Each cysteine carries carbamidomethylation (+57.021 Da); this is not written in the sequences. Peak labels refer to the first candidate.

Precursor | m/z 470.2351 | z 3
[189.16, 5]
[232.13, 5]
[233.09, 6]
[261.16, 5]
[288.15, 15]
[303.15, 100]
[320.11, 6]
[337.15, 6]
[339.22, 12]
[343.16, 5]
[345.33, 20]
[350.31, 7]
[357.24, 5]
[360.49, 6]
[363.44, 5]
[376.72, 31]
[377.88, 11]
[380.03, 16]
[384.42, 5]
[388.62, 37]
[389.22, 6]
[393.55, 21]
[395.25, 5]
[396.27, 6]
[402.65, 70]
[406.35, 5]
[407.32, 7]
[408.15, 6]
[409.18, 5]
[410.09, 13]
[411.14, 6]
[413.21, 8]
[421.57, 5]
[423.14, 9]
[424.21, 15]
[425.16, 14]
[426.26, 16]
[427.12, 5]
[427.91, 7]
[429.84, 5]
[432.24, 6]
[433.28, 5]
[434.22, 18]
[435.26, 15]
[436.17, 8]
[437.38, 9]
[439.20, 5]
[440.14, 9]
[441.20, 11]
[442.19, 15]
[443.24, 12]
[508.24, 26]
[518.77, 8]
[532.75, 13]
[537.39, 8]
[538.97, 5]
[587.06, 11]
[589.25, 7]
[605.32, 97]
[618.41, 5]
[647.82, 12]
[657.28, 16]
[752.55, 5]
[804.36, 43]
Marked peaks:
ion	m/z
y2 +GR	232.13
y3 +L	345.33
y4 +Y	508.24
y5 +P	605.32
y5++	303.15
y6++ +F	376.72
y7++ +E	441.20
y11++	647.82
b7	657.28
b8 +F	804.36
b8++	402.65
b10++ +PY	532.75
b11++ +L	589.25
b9-H2O++	442.19
Proposed peptides:
1. GGAERGEFPYLGR	0.99
Theoretical neutral mass: 1407.6895 Da | Precursor mass error: -4.3 ppm | Intensity explained: 51% | Cleavages seen: 7 of 12 | Residues whose order the peaks leave open: A3-G6, G12-R13

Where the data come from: Organisms in this study: Mus musculus and Rattus norvegicus. Conditions of this sample: material: brain membrane fraction; genotype: HA-NLGN1 knock-in; treatment: affinity purification with anti-HA-NLGN1; method: Orbitrap Elite, CID top10. Cleaved with trypsin. Fragmentation was done with CID. Fragment masses are of low resolution, good to about 0.5 m/z.